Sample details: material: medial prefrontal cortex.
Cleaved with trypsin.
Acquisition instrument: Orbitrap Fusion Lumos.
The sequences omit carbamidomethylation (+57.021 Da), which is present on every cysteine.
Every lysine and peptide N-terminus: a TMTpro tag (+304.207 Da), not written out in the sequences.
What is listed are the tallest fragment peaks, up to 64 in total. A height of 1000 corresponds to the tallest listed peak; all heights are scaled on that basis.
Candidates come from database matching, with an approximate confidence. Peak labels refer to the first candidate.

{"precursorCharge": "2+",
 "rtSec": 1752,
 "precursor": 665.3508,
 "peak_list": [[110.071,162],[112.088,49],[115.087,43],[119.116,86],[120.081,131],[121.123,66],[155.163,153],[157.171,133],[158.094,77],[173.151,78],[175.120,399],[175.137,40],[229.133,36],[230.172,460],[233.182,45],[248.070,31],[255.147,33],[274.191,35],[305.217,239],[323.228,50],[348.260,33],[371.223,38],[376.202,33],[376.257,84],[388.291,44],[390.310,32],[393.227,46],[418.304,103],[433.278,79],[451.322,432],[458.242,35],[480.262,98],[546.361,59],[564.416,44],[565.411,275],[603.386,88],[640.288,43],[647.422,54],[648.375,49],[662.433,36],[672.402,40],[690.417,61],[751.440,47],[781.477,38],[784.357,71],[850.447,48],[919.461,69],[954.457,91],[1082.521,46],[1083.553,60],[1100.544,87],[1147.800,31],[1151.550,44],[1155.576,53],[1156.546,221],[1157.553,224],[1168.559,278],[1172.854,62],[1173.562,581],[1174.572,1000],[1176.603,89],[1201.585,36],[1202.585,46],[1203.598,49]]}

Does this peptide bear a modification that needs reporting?
Negative.

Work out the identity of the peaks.
175.120 = y1+ +R | 393.227 = y3+ +FA | 480.262 = y4+ +S | 640.288 = y5+ +C | 784.357 = y7+ +GS | 954.457 = y9+ +GL | 376.257 = b1+ +A | 433.278 = b2+ +G | 546.361 = b3+ +L | 603.386 = b4+ +G | 690.417 = b5+ +S | 850.447 = b6+ +C | 1155.576 = b9+ +SFA | 158.094 = y1-NH3+ | 229.133 = y2-NH3+ | 376.202 = y3-NH3+ | 672.402 = b5-H2O+ | 919.461 = b7-H2O+ | 348.260 = a1+ | 112.088 = immonium R-NH3 | 120.081 = immonium F | 305.217 = cleaved tag

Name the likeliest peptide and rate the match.
AGLGSCSFAR
How sure: firm

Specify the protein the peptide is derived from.
Ran-binding protein 10 (Ranbp10, Q6VN19), residues 605 to 614.

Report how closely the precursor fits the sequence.
Calculation gives m/z 665.3489, hence an error of +2.9 ppm.

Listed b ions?
b1, b2, b3, b4, b5, b6 and b9.

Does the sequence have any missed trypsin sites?
Missed sites: 0.